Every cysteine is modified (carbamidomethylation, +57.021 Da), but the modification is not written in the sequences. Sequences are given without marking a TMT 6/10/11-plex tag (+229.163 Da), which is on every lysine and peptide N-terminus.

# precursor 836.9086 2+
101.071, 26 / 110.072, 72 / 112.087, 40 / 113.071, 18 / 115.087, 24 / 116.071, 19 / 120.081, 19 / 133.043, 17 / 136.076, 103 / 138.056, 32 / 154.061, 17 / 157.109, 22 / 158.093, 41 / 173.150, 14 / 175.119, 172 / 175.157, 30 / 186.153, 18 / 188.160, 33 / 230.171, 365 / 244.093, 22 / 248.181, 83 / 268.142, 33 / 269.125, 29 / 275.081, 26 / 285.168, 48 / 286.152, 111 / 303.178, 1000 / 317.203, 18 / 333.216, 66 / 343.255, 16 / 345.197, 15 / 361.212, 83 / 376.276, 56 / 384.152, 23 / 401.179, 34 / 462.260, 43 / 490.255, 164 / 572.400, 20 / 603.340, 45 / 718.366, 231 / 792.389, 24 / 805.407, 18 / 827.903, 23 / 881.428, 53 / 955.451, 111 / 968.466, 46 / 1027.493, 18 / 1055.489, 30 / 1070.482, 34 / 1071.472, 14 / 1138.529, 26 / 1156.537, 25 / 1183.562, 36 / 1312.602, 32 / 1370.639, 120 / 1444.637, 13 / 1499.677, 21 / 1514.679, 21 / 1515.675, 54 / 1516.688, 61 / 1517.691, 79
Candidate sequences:
#1 MEIDYSSTVDQR, confident
Mods: only the fixed ones; Chemical formula: C67[13C]4H114N17[15N]O26S; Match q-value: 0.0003; From protein: 26S proteasome non-ATPase regulatory subunit 12 (PSMD12, I3JH38); Residues: 16-27; Protein's organism: Oreochromis niloticus; Stretches of unproven order: V9-D10
Ions assigned:
m/z 101.071: imm Q
m/z 112.087: imm R-NH3
m/z 136.076: imm Y
m/z 157.109: y1-H2O
m/z 158.093: y1-NH3
m/z 175.119: y1
m/z 230.171: intact tag
m/z 244.093: DQ internal
m/z 285.168: y2-H2O
m/z 286.152: y2-NH3
m/z 303.178: y2
m/z 333.216: a1
m/z 361.212: b1
m/z 401.179: y3-NH3
m/z 462.260: a2
m/z 490.255: b2
m/z 603.340: b3
m/z 718.366: b4
m/z 792.389: y7
m/z 827.903: prec-H2O++
m/z 881.428: b5
m/z 955.451: y8
m/z 968.466: b6
m/z 1027.493: a7
m/z 1055.489: b7
m/z 1070.482: y9
m/z 1138.529: b8-H2O
m/z 1156.537: b8
m/z 1183.562: y10
m/z 1312.602: y11
m/z 1370.639: b10

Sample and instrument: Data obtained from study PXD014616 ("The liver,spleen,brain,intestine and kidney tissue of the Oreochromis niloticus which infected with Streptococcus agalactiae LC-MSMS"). The sample was taken from Oreochromis niloticus niloticus. enzyme=trypsin. Measured on Q Exactive (HCD).